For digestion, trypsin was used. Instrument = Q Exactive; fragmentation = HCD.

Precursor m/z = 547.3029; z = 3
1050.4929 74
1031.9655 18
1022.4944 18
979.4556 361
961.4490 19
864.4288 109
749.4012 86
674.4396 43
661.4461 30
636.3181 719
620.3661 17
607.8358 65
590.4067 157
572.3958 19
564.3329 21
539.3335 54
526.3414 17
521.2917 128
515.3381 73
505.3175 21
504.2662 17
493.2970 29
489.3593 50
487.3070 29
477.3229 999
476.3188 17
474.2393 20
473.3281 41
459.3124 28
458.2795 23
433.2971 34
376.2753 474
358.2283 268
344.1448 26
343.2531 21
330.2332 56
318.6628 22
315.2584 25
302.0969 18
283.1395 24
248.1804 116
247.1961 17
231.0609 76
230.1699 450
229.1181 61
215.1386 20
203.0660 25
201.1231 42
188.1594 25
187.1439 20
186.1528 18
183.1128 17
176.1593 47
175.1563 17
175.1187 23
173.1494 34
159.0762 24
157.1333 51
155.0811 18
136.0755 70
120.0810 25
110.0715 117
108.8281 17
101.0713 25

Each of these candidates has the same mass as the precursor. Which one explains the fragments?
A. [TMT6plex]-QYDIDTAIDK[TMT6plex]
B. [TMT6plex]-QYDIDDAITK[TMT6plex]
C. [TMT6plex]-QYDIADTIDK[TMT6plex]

Answer: B
Matched b and y ions stand at 6 for A, 11 for B and 5 for C.

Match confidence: firm, 99%
Fragment annotation: 101.0713 = immonium Q, 136.0755 = immonium Y, 187.1439 = int IT-28, 201.1231 = int DI-28, 203.0660 = int DD-28, 215.1386 = int IT, 229.1181 = int DI, 230.1699 = cleaved tag, 231.0609 = int DD, 302.0969 = int DDA, 330.2332 = a1, 344.1448 = int DID, 358.2283 = b1, 376.2753 = y1, 459.3124 = y2-18, 477.3229 = y2, 493.2970 = a2, 504.2662 = b2-17, 521.2917 = b2, 572.3958 = y3-18, 590.4067 = y3, 636.3181 = b3, 661.4461 = y4, 749.4012 = b4, 864.4288 = b5, 961.4490 = b6-18, 979.4556 = b6, 1022.4944 = a7, 1050.4929 = b7